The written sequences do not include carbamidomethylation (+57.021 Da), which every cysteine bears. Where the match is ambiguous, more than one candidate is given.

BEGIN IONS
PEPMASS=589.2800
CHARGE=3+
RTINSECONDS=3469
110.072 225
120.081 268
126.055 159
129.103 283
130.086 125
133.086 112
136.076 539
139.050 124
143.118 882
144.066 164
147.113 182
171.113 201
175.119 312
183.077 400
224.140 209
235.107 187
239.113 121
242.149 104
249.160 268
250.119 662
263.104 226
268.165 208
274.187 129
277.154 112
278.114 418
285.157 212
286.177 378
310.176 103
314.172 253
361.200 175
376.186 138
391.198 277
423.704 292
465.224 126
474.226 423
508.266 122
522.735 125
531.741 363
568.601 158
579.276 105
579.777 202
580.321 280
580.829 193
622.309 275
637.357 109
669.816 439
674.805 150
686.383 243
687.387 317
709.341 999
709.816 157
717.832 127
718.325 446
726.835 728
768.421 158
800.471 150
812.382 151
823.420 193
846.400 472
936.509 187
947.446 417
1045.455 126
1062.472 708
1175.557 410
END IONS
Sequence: [+42.0106]-TGINYLDTHSNFWR [0.99]
Modified residues: acetylation on the N-terminus
Molecular formula: C80H112N22O24
Backbone bonds with an ion: 12 of 13
Taxon: Homo sapiens
Precursor neutral mass: 1764.818 Da
Order taken from the database: G2-I3
Labelled peaks: imm. H = 110.072; imm. F = 120.081; imm. Y = 136.076; GI-CO internal = 143.118; b1 = 144.066; GI internal = 171.113; y1 = 175.119; b2-H2O = 183.077; TH internal = 239.113; YL-CO internal = 249.160; NY-CO internal = 250.119; YL internal = 277.154; NY internal = 278.114; GIN internal = 285.157; a3 = 286.177; b3 = 314.172; y2 = 361.200; INY internal = 391.198; y6++ = 423.704; y7-H2O++ = 465.224; y7++ = 474.226; y3 = 508.266; y8-H2O++ = 522.735; y8++ = 531.741; y9-H2O++ = 579.276; y4 = 622.309; y10++ = 669.816; y5 = 709.341; y11-H2O++ = 717.832; y11-NH3++ = 718.325; y11++ = 726.835; y6 = 846.400; y7 = 947.446; y8-NH3 = 1045.455; y8 = 1062.472; y9 = 1175.557

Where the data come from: Taxon: Homo sapiens. Spectra were acquired by HCD fragmentation.